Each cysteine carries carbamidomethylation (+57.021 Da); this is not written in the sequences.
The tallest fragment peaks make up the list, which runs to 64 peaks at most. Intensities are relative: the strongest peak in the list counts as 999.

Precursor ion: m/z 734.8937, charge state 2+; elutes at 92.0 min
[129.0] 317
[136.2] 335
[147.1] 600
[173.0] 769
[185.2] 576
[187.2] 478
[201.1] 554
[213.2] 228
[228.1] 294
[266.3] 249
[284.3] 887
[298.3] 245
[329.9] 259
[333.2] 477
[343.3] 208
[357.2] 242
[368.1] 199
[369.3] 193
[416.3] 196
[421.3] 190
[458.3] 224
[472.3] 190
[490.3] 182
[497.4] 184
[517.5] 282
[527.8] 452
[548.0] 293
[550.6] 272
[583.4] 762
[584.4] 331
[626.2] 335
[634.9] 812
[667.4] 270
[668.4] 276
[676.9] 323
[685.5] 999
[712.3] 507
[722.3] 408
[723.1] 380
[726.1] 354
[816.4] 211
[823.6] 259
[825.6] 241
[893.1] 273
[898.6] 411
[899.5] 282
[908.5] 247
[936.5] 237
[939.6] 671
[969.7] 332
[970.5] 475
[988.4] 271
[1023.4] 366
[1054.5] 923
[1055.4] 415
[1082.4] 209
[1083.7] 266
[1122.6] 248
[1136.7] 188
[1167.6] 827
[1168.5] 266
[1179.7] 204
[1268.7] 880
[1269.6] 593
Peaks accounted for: 147.1: y1 +K; 333.2: y2 +W; 583.4: y4 +HL; 712.3: y5 +E; 825.6: y6 +L; 939.6: y7 +N; 1054.5: y8 +D; 527.8: y8^2; 1167.6: y9 +L; 1268.7: y10 +T; 634.9: y10^2; 685.5: y11^2 +T; 201.1: b2 +VT; 1023.4: b9; 1136.7: b10 +L; 129.0: y1-H2O; 173.0: a2; 726.1: precursor-H2O^2; 584.4: y4 isotope; 1055.4: y8 isotope; 1168.5: y9 isotope; 1269.6: y10 isotope
Proposed peptide: VTTLDNLEHLWK (prob. 99%)
Modified residues: none | Precursor error: +0.5 ppm | Cleavages seen: 11 of 11 | Protein match: Vitellogenin 3, phosvitinless isoform X1 (vtg3, A0AC58GPD5) | Protein positions: 354-365 | Residues whose order the peaks leave open: none

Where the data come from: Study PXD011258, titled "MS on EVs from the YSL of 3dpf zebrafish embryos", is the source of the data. The sample originates from Danio rerio. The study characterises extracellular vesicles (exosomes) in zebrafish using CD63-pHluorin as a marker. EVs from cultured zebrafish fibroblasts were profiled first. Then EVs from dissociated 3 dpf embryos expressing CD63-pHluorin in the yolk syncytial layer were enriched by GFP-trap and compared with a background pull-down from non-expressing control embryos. Sample details: material: extracellular vesicles. Digestion was done with trypsin. Which instrument and fragmentation? LTQ Orbitrap and HCD. Fragment tolerance: 0.5 m/z.